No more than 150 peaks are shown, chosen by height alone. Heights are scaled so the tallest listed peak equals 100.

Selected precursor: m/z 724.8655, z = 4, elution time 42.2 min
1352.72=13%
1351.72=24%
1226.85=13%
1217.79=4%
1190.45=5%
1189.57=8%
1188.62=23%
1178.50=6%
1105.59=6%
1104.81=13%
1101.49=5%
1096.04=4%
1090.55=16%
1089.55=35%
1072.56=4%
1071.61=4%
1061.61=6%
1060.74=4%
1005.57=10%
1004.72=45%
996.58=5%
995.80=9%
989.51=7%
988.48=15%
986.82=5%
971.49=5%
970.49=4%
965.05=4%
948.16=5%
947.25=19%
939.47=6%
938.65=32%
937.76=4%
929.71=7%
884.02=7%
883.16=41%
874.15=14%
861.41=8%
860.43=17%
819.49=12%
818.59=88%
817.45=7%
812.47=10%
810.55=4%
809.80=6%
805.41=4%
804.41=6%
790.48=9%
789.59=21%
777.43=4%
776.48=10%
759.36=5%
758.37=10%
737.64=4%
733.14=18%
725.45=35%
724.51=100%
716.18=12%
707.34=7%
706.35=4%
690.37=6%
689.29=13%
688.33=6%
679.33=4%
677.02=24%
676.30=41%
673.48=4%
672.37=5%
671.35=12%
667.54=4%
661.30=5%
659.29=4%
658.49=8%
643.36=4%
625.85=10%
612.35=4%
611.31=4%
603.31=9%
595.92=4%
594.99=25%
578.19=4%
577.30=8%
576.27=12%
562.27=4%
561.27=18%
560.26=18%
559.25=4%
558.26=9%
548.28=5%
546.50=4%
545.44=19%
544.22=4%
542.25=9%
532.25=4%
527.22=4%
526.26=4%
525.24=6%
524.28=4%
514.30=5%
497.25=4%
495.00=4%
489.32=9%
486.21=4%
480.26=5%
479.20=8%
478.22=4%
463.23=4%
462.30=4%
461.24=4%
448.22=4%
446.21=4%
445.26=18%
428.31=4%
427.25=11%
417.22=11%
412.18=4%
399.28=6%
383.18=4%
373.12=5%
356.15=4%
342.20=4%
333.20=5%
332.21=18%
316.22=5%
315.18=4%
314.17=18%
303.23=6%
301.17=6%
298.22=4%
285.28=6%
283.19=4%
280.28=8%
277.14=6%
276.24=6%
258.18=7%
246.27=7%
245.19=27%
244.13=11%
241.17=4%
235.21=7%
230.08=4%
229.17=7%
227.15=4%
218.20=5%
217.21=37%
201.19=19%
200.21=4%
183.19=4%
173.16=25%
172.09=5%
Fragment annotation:
y2	276.24
y4	561.27
y5	676.30
y7	860.43
y8	988.48
y9	1089.55
y9²⁺	545.44
y10	1188.62
y10²⁺	594.99
y11	1351.72
y12²⁺	733.14
y14²⁺	818.59
y15²⁺	883.16
y16²⁺	947.25
y17²⁺	1004.72
y19²⁺	1104.81
y21²⁺	1226.85
b2	201.19
b3	298.22
b4	445.26
b5	542.25
b6	689.29
b7	776.48
y2-H2O	258.18
y8-H2O	970.49
y8-NH3	971.49
y9-H2O	1071.61
y9-NH3	1072.56
y15-H2O²⁺	874.15
b3-H2O	280.28
b4-H2O	427.25
b5-H2O	524.28
b6-H2O	671.35
b7-H2O	758.37
a2	173.16
a4	417.22
b4-H2O isotope	428.31
b4 isotope	446.21
y4 isotope	562.27
b6-H2O isotope	672.37
b6 isotope	690.37
b7-H2O isotope	759.36
b7 isotope	777.43
y7 isotope	861.41
y8 isotope	989.51
y9 isotope	1090.55
y10 isotope	1189.57
y11 isotope	1352.72
Top candidate: LSPFPFSIDQEGNIYVTQALDREEK
Confidence: 0.99
Elemental formula: C130H198N32O43
Monoisotopic mass: 2895.4291 Da
Error: +1.3 ppm
Intensity explained: 47%
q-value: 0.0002
Order not shown by the fragments: L1-S2, G12-N13, A19-L20, R22-E23, E24-K25

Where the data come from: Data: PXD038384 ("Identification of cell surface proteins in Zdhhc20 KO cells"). The sample was sourced from Mus musculus. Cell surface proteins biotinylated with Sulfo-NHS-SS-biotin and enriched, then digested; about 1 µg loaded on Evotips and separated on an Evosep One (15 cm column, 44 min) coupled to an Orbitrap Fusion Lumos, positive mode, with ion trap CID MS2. Experimental condition: material: pancreatic cancer cells; genotype: wild type (parental); extract: cell surface biotinylation enrichment. Protease for the digest: trypsin. The fragmentation method was HCD, and the measurements were made on Orbitrap Fusion Lumos. Fragment m/z values are accurate only to about 0.5.